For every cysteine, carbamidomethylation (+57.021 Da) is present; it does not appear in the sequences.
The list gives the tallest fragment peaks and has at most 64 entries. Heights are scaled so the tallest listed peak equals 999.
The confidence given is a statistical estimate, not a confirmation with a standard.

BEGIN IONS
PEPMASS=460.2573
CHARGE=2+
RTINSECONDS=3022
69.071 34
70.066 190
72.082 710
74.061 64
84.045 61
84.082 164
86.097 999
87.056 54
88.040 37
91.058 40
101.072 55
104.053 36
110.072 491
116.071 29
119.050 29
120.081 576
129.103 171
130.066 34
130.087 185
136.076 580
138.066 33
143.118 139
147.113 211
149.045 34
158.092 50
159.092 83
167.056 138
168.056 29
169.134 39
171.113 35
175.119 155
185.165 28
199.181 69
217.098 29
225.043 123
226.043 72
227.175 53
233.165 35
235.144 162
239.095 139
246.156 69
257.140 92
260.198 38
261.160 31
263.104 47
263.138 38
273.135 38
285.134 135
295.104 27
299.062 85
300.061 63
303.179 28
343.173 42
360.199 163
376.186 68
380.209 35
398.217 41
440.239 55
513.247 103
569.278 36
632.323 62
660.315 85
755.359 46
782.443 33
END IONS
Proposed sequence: HFLDFIK [99%]
Modifications: none; Calculated monoisotopic mass: 918.4963 Da; Precursor error: +4.0 ppm; Backbone bonds with an ion: 6 of 6; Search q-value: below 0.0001; Observed mass: 918.500 Da; Order not fixed by the main ion series: none
Assignments: 84.082 imm(K-NH3), 86.097 imm(L/I), 88.040 imm(D), 110.072 imm(H), 120.081 imm(F), 129.103 y1-H2O, 130.087 y1-NH3, 147.113 y1, 257.140 a2, 260.198 y2, 285.134 b2, 376.186 FLD internal, 380.209 b3-H2O, 398.217 b3, 513.247 b4, 632.323 a5, 660.315 b5, 782.443 y6
Probably mixed in: YVILMWEHAGR (3+, m/z 458.91): 175.119 y1, 263.138 b2, 303.179 y3, 440.239 y4, 569.278 y5, 755.359 y6

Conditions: The protease used was trypsin. The fragments were produced by HCD.